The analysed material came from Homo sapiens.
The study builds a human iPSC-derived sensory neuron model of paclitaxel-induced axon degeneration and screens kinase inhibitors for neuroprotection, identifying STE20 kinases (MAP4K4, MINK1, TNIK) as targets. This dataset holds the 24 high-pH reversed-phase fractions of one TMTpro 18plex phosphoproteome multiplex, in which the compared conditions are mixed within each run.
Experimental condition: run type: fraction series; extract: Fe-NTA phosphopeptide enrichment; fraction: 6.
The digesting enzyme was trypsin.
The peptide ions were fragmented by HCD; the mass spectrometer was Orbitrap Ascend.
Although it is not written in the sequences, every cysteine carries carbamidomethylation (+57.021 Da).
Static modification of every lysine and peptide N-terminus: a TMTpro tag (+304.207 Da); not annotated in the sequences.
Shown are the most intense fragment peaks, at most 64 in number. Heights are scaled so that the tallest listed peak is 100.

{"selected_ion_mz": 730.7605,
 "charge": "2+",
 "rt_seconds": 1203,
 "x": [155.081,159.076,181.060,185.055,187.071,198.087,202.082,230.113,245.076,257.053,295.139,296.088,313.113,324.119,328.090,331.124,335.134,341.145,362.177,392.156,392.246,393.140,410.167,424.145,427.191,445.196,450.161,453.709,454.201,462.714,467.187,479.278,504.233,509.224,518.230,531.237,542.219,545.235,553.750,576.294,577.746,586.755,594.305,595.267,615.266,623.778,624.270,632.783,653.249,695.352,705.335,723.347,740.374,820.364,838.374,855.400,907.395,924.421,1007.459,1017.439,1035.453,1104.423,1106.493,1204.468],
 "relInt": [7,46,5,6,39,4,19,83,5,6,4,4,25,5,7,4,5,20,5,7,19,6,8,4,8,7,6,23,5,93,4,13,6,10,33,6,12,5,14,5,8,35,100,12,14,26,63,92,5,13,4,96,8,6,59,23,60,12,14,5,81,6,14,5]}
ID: SSDEDS(+79.97)QAT(+79.97)G
How sure: 99%
PTMs: phosphorylation on S6 and phosphorylation on T9
Chemical formula: C44[13C]7H84N12[15N]2O31P2
Error: -0.9 ppm
Backbone bonds with an ion: 7 of 9
Source protein: Solute carrier family 23 member 2 (SLC23A2, Q9UGH3)
Protein positions: 641-650
Order not fixed by the main ion series: S6-Q7, T9-G10
Labelled peaks:
  257.05 y2 +T(+79.97)G
  328.09 y3 +A
  392.25 b1 +S
  479.28 b2 +S
  594.31 b3 +D
  723.35 b4 +E
  838.37 b5 +D
  1204.47 b8 +S(+79.97)QA
  159.08 y2-H3PO4
  230.11 y3-H3PO4
  576.29 b3-H2O
  705.34 b4-H2O
  820.36 b5-H2O
  907.40 b6-H3PO4
  1035.45 b7-H3PO4
  1106.49 b8-H3PO4
  695.35 a4
  245.08 internal DE